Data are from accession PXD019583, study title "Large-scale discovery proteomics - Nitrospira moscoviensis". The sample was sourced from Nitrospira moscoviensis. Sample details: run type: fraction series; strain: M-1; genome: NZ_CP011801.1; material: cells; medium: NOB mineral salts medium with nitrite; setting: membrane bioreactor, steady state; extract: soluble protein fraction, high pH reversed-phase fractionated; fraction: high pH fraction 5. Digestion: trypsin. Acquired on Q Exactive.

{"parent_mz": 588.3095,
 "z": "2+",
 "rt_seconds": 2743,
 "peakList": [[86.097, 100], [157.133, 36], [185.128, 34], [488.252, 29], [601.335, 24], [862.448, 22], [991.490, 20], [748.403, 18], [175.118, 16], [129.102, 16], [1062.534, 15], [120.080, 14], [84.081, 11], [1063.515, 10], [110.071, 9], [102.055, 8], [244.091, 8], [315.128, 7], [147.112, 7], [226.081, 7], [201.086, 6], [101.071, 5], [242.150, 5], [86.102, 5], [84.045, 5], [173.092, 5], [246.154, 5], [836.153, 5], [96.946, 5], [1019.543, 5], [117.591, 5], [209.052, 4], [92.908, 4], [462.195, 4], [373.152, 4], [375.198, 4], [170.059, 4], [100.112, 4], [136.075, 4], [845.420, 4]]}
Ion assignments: 175.118 y1 +R, 246.154 y2 +A, 488.252 y4 +NQ, 601.335 y5 +L, 748.403 y6 +F, 862.448 y7 +N, 991.490 y8 +E, 1062.534 y9 +A, 185.128 b2 +IA, 845.420 y7-NH3, 157.133 a2, 173.092 internal AE-CO, 201.086 internal AE, 226.081 internal EN-H2O, 244.091 internal EN, 315.128 internal AEN, 375.198 internal NFL, 462.195 internal AENF, 84.045 imm(E-H2O), 86.097 imm(L/I), 101.071 imm(Q), 102.055 imm(E), 120.080 imm(F)
Shortlist:
* IAENFLNQAR (0.99)
Chemical formula: C51H82N16O16; Error: -4.3 ppm; Explained intensity: 79%; Bond coverage: 8 of 9; Source protein: Novel STAND NTPase 5 domain-containing protein (NITMOv2_0746, A0A0K2G995); Protein positions: 706-715; Organism: Nitrospira moscoviensis; Observed mass: 1174.604 Da; Stretches of unproven order: N7-Q8